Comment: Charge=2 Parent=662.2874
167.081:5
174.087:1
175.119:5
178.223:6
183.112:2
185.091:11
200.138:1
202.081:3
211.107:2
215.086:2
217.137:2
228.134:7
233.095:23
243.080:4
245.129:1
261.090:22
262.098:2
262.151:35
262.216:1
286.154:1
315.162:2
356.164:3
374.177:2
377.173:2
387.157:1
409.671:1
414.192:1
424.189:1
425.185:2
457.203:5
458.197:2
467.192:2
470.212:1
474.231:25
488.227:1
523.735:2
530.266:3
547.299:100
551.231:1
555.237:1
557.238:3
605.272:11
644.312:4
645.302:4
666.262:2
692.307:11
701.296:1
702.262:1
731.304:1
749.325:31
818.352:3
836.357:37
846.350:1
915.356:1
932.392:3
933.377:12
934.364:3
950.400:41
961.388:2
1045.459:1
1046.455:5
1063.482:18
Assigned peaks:
- 175.119: y1 +R
- 262.151: y2 +S
- 377.173: y3 +D
- 474.231: y4 +P
- 605.272: y5 +M
- 692.307: y6 +S
- 749.325: y7 +G
- 836.357: y8 +S
- 950.400: y9 +N
- 1063.482: y10 +L
- 261.090: b2 +EM
- 374.177: b3 +L
- 457.203: y4-NH3
- 818.352: y8-H2O
- 932.392: y9-H2O
- 933.377: y9-NH3
- 467.192: y9-NH3++
- 1046.455: y10-NH3
- 523.735: y10-NH3++
- 243.080: b2-H2O
- 356.164: b3-H2O
- 470.212: b4-H2O
- 557.238: b5-H2O
- 701.296: b7-H2O
- 233.095: a2
- 174.087: int(NS-CO)
- 200.138: int(LN-CO)
- 202.081: int(NS)
- 228.134: int(LN)
Assignment: EMLNSGSMPDSR, 99%
Formula: C51H86N16O21S2 | Order not shown by the fragments: E1-M2

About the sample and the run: Organism(s): Pyropia haitanensis. Sample details: material: thalli; treatment: desiccation to 5% relative water content. Proteolytic enzyme: trypsin. Precursors were fragmented using HCD; instrument: Orbitrap Fusion Lumos.